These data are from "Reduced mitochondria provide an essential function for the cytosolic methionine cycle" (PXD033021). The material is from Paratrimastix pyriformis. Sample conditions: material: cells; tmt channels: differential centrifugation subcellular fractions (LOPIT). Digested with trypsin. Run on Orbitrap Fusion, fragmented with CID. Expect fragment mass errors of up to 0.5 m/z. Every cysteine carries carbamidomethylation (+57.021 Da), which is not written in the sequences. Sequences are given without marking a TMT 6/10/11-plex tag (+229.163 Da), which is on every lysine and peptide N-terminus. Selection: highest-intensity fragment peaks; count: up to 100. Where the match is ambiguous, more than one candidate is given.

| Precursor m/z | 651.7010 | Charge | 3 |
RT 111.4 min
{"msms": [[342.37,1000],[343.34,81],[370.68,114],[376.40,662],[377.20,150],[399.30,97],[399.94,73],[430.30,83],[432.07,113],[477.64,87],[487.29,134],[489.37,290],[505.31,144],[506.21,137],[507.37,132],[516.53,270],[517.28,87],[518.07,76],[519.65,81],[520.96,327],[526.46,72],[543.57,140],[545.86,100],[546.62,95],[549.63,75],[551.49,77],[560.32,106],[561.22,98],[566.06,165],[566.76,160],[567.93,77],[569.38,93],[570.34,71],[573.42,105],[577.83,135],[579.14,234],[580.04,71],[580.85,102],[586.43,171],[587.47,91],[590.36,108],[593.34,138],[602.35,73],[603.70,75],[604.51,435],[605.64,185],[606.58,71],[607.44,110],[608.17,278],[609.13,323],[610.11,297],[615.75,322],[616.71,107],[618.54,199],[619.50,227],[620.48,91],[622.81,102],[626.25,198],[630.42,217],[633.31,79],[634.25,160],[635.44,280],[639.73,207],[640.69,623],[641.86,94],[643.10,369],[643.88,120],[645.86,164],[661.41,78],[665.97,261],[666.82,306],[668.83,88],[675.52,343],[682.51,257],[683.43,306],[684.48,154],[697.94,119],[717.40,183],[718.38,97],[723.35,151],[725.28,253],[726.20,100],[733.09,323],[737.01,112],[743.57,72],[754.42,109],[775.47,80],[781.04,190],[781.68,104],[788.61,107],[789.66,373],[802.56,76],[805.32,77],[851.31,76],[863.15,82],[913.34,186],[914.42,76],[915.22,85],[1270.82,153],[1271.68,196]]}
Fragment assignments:
| m/z | ion |
|---|---|
| 342.37 | y4^2 |
| 376.40 | y1 |
| 489.37 | y2 or b2 |
| 520.96 | y9^2 |
| 543.57 | b8^2 |
| 579.14 | b9^2 |
| 586.43 | y3 |
| 602.35 | b3 |
| 607.44 | b10^2 |
| 645.86 | p-H2O^3 |
| 675.52 | b12-H2O^2 |
| 683.43 | y4 |
| 717.40 | b4 |
| 718.38 | b4+i |
| 733.09 | y13^2 or b13^2 |
| 789.66 | b14^2 |
| 1270.82 | b11 |
Candidate sequences:
- VCIDPVN(+0.98)GAGGPPLK, 0.95
Modified residues: deamidation on N7; Calculated mass: 1952.0807 Da; Precursor mass error: +0.3 ppm; Matched intensity: 29%; Bonds covered: 9 of 14; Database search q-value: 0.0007; Protein: Phosphomannomutase (PAPYR_8123, A0ABQ8UBI2); Residues: 252-266; Species: Paratrimastix pyriformis; Observed mass: 1952.081 Da; Residues whose order the peaks leave open: V1-I3, P5-V6, N7-G8, P13-L14